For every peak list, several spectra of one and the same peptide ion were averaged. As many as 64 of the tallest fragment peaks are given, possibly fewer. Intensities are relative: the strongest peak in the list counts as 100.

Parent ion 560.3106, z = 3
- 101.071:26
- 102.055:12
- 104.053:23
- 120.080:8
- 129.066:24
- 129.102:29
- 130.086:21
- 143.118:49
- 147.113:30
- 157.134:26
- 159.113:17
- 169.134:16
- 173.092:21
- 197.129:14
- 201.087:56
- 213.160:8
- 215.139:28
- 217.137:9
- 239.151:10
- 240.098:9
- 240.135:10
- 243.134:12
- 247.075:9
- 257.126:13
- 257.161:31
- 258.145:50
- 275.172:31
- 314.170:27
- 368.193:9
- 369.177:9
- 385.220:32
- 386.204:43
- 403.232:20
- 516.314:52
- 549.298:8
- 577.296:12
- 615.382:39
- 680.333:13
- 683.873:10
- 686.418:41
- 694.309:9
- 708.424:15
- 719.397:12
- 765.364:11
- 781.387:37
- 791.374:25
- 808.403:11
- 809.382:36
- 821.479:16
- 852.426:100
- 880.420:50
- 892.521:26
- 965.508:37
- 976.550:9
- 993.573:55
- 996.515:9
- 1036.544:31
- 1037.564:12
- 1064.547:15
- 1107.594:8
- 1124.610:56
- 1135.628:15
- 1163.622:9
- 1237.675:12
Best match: AGIAEIMTALAVLQQK plus a sodium ion in place of a proton (+21.982 Da), site not determined - 0.99
Protein match: Peptidase T (pepT, P29745); Protein's organism: Escherichia coli
Annotated peaks:
- 101.071:26 = a(2)
- 102.055:12 = none
- 104.053:23 = imm. M
- 120.080:8 = none
- 129.066:24 = b(2)
- 129.102:29 = y(1)-H2O
- 130.086:21 = y(1)-NH3
- 143.118:49 = none
- 147.113:30 = y(1)
- 157.134:26 = none
- 159.113:17 = none
- 169.134:16 = none
- 173.092:21 = none
- 197.129:14 = none
- 201.087:56 = none
- 213.160:8 = none
- 215.139:28 = none
- 217.137:9 = none
- 239.151:10 = none
- 240.098:9 = none
- 240.135:10 = none
- 243.134:12 = none
- 247.075:9 = none
- 257.126:13 = none
- 257.161:31 = y(2)-H2O
- 258.145:50 = y(2)-NH3
- 275.172:31 = y(2)
- 314.170:27 = none
- 368.193:9 = none
- 369.177:9 = none
- 385.220:32 = y(3)-H2O
- 386.204:43 = y(3)-NH3
- 403.232:20 = y(3)
- 516.314:52 = y(4)
- 549.298:8 = a(6)
- 577.296:12 = b(6)
- 615.382:39 = y(5)
- 680.333:13 = none
- 683.873:10 = y(12)(2+)
- 686.418:41 = y(6)
- 694.309:9 = none
- 708.424:15 = none
- 719.397:12 = y(13)(2+)
- 765.364:11 = none
- 781.387:37 = a(8)
- 791.374:25 = b(8)-H2O
- 808.403:11 = none
- 809.382:36 = b(8)
- 821.479:16 = none
- 852.426:100 = a(9)
- 880.420:50 = b(9)
- 892.521:26 = none
- 965.508:37 = none
- 976.550:9 = none
- 993.573:55 = none
- 996.515:9 = none
- 1036.544:31 = a(11)
- 1037.564:12 = a(11) iso1
- 1064.547:15 = b(11)
- 1107.594:8 = none
- 1124.610:56 = none
- 1135.628:15 = a(12)
- 1163.622:9 = b(12)
- 1237.675:12 = none

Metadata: Sample source (organism): Escherichia coli. Acquired with HCD fragmentation.